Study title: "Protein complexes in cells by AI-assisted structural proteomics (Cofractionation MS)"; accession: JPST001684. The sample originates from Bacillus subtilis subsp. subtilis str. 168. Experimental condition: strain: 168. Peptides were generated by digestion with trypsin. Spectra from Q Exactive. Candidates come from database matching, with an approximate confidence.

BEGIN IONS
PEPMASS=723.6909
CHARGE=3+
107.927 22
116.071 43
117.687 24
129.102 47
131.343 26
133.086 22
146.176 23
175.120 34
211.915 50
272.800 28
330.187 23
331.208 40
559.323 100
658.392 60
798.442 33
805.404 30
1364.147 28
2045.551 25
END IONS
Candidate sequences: {"GYKLEDVLEEM[Oxidation]GMVVEGVR": "tentative", "GYKLEDVLEEMGM[Oxidation]VVEGVR": "speculative"}
Localization is not certain.
Protein: Glycerol-3-phosphate dehydrogenase [NAD(P)+] (gpsA, P46919)
Location: 267-285
Species: Bacillus subtilis
Precursor neutral mass: 2168.051 Da
Ion assignments, taking the likeliest candidate:
175.120  y1
330.187  int. MVV
331.208  y3
559.323  y5
658.392  y6
805.404  b7